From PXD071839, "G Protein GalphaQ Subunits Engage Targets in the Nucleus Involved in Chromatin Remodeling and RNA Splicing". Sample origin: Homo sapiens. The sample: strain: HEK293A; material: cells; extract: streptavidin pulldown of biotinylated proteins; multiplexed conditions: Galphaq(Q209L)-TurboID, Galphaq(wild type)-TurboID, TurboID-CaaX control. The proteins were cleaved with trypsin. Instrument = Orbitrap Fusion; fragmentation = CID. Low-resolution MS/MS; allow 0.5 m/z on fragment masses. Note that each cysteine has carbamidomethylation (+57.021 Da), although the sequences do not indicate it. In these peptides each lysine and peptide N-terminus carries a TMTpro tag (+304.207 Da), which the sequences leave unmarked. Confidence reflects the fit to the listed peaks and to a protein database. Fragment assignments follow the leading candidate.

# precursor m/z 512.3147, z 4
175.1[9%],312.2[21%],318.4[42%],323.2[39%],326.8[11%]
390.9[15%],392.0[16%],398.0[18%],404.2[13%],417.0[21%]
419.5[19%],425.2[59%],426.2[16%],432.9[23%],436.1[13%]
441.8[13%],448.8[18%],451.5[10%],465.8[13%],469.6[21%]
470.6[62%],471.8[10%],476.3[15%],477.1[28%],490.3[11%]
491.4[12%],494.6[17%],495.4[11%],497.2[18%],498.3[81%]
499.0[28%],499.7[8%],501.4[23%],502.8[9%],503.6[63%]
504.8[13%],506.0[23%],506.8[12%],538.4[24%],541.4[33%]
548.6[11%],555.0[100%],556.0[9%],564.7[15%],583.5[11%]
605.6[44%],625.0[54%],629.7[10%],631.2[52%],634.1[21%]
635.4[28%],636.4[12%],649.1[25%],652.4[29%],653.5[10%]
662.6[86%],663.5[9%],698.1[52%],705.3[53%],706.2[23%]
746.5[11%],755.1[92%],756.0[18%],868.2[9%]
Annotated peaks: {"451.5": "y1", "538.4": "y2", "555.0": "b5^2", "634.1": "b7^2", "755.1": "b9^2", "625.0": "b7-H2O^2", "476.3": "a2"}
ID: AQAKTASELSK (confidence 0.70)
Measured neutral mass: 2045.230 Da